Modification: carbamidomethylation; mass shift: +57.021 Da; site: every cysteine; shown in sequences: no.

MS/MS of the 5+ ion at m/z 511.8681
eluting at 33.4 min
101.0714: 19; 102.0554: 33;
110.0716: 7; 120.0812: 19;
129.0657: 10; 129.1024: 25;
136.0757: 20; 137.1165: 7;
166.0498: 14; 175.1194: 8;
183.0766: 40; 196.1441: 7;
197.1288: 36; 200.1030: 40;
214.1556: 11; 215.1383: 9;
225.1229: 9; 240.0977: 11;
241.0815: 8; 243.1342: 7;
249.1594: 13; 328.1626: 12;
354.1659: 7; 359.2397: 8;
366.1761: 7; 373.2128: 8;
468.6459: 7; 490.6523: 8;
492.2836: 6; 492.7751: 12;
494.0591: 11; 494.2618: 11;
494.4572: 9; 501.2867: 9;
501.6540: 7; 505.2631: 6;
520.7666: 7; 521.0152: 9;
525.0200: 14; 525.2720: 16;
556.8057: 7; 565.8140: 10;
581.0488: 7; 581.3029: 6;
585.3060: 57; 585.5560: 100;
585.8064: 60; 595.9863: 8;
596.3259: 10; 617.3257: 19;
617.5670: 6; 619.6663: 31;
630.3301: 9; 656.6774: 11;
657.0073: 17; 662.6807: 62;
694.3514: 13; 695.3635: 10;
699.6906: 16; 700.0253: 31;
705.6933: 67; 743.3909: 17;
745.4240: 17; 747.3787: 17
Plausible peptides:
#1 AQQLEEARLQEEEQKKEELAR (secure)
Modifications: none
Bond coverage: 13 of 20
Organism: Homo sapiens
Order not shown by the fragments: A1-Q2, R8-E11, Q14-K15, L19-A20
Fragment assignments:
101.0714: 19 <immonium Q>; 102.0554: 33 <immonium E>;
110.0716: 7 <unknown>; 120.0812: 19 <unknown>;
129.0657: 10 <unknown>; 129.1024: 25 <unknown>;
136.0757: 20 <unknown>; 137.1165: 7 <unknown>;
166.0498: 14 <unknown>; 175.1194: 8 <y1>;
183.0766: 40 <b2-NH3>; 196.1441: 7 <unknown>;
197.1288: 36 <unknown>; 200.1030: 40 <b2>;
214.1556: 11 <unknown>; 215.1383: 9 <unknown>;
225.1229: 9 <unknown>; 240.0977: 11 <unknown>;
241.0815: 8 <unknown>; 243.1342: 7 <unknown>;
249.1594: 13 <unknown>; 328.1626: 12 <b3>;
354.1659: 7 <unknown>; 359.2397: 8 <y3>;
366.1761: 7 <unknown>; 373.2128: 8 <y6(2+)>;
468.6459: 7 <unknown>; 490.6523: 8 <unknown>;
492.2836: 6 <y8-H2O(2+)>; 492.7751: 12 <y8-NH3(2+)>;
494.0591: 11 <unknown>; 494.2618: 11 <unknown>;
494.4572: 9 <unknown>; 501.2867: 9 <y8(2+)>;
501.6540: 7 <unknown>; 505.2631: 6 <unknown>;
520.7666: 7 <unknown>; 521.0152: 9 <unknown>;
525.0200: 14 <unknown>; 525.2720: 16 <unknown>;
556.8057: 7 <y9-H2O(2+)>; 565.8140: 10 <y9(2+)>;
581.0488: 7 <unknown>; 581.3029: 6 <unknown>;
585.3060: 57 <unknown>; 585.5560: 100 <unknown>;
585.8064: 60 <unknown>; 595.9863: 8 <y14(3+)>;
596.3259: 10 <y14(3+) 13C>; 617.3257: 19 <y5>;
617.5670: 6 <unknown>; 619.6663: 31 <y15(3+)>;
630.3301: 9 <y10(2+)>; 656.6774: 11 <unknown>;
657.0073: 17 <unknown>; 662.6807: 62 <y16(3+)>;
694.3514: 13 <unknown>; 695.3635: 10 <unknown>;
699.6906: 16 <unknown>; 700.0253: 31 <unknown>;
705.6933: 67 <y17(3+)>; 743.3909: 17 <y18(3+)>;
745.4240: 17 <y6>; 747.3787: 17 <unknown>

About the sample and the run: This sample is of Homo sapiens origin. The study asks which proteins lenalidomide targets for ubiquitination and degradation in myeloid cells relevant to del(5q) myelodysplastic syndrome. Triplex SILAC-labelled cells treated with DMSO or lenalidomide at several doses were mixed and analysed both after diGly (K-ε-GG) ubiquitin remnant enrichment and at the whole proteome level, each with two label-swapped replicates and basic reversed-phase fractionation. The sample: extract: whole proteome; method: triplex SILAC (light/medium/heavy), basic reversed-phase fractionation, Q Exactive; silac mix: light DMSO, medium lenalidomide 1 uM, heavy lenalidomide 10 uM; fraction: 07. The protease used was trypsin. Spectra were acquired by HCD fragmentation.